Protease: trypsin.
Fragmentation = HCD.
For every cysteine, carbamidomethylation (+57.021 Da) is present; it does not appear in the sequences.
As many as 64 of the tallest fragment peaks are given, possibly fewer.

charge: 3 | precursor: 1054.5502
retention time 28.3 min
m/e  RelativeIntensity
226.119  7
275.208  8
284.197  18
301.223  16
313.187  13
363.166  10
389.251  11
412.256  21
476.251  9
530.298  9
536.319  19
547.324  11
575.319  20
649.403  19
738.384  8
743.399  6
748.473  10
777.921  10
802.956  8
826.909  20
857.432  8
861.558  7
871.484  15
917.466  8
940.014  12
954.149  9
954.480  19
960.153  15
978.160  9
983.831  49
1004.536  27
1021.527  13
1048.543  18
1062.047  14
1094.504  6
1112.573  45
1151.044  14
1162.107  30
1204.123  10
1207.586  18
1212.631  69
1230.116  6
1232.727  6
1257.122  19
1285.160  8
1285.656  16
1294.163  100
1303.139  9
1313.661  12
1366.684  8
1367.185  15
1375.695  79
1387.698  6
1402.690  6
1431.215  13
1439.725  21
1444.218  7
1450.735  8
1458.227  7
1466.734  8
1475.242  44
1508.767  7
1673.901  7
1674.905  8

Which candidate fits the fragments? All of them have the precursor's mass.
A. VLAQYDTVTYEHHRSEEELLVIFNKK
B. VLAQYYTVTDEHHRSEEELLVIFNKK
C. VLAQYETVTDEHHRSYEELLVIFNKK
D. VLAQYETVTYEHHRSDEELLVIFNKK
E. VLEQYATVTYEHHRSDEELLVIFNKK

Answer: B

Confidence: 99%
Assignments: 275.208 = y2 +KK, 389.251 = y3 +N, 536.319 = y4 +F, 649.403 = y5 +I, 748.473 = y6 +V, 861.558 = y7 +L, 1232.727 = y10 +EEL, 802.956 = y13++ +RSE, 871.484 = y14++ +H, 940.014 = y15++ +H, 1004.536 = y16++ +E, 1062.047 = y17++ +D, 1112.573 = y18++ +T, 1162.107 = y19++ +V, 1212.631 = y20++ +T, 1294.163 = y21++ +Y, 1375.695 = y22++ +Y, 1439.725 = y23++ +Q, 960.153 = y23+++, 1475.242 = y24++ +A, 983.831 = y24+++, 284.197 = b3 +VLA, 412.256 = b4 +Q, 575.319 = b5 +Y, 738.384 = b6 +Y, 1094.504 = b18++, 1151.044 = b19++ +L, 1207.586 = b20++ +L, 1257.122 = b21++ +V, 1313.661 = b22++ +I, 1444.218 = b24++ +FN, 1204.123 = y20-NH3++, 1285.160 = y21-H2O++, 1285.656 = y21-NH3++, 1366.684 = y22-H2O++, 1367.185 = y22-NH3++, 1431.215 = y23-NH3++, 1466.734 = y24-NH3++, 1021.527 = b9-H2O, 547.324 = a5, 1048.543 = prec-H2O+++, 313.187 = int(LAQ), 363.166 = int(AQY), 476.251 = int(LAQY)